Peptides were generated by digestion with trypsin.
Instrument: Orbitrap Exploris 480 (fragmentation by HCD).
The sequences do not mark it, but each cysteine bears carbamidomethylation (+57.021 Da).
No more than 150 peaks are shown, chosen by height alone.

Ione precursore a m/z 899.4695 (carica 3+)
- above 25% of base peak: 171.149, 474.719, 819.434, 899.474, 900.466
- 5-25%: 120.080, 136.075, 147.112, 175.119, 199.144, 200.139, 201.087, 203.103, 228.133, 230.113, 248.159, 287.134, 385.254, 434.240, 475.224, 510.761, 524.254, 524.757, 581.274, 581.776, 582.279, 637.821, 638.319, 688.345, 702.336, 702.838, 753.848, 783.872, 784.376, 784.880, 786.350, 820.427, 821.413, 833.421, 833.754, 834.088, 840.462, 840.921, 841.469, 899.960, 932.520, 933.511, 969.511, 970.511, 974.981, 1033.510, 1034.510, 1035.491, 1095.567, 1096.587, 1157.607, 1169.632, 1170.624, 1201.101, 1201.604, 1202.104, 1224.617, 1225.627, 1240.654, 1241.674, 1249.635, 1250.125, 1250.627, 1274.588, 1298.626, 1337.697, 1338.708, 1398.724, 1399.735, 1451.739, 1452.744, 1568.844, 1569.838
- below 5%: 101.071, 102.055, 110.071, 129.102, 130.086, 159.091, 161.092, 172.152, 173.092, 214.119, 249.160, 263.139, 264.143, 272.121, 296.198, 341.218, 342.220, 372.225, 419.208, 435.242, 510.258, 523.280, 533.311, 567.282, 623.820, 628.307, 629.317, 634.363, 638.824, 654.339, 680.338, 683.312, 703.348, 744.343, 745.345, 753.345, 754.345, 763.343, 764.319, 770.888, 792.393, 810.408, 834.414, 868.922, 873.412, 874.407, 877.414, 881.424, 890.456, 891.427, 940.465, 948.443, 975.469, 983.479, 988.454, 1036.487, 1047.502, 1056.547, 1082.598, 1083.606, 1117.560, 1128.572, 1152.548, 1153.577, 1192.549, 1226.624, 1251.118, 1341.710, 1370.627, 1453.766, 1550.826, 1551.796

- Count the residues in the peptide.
  24 residues.

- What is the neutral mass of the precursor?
  Evaluating 3 × (m/z − 1.00728) gives 2695.387 Da.

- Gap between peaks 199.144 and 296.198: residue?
  The gap amounts to 97.054; the matching residue is proline (P) at residue mass 97.053.

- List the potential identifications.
  1. VVPPGTGICHQVNLEYLGQTVWTK 99%

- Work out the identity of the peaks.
  101.071,imm. Q
102.055,imm. E
110.071,imm. H
129.102,y1-H2O+
130.086,y1-NH3+
136.075,imm. Y
147.112,y1+
159.091,imm. W
171.149,a2+
172.152,a2+ isotope
199.144,b2+
248.159,y2+
249.160,y2+ isotope
296.198,b3+
434.240,y3+
435.242,y3+ isotope
533.311,y4+
634.363,y5+
680.338,b13++
792.393,b15-H2O++
819.434,y7+
833.421,y22+++
833.754,y22+++ isotope
834.088,y22+++ 2nd isotope
932.520,y8+
1095.567,y9+
1128.572,b11-H2O+
1201.101,y21++
1201.604,y21++ isotope
1202.104,y21++ 2nd isotope
1224.617,y10+
1225.627,y10+ isotope
1226.624,y10+ 2nd isotope
1249.635,y22++
1337.697,y11+
1338.708,y11+ isotope
1451.739,y12+
1452.744,y12+ isotope
1550.826,y13+
Probable co-eluting peptide: TQGLGTASLEPATWPIR/2 at m/z 899.48, with y1+ 175.119, b2+ 230.113, b3+ 287.134, y3+ 385.254, y8+ 969.511, y9+ 1082.598, y10+ 1169.632, y12+ 1341.710, y15+ 1568.844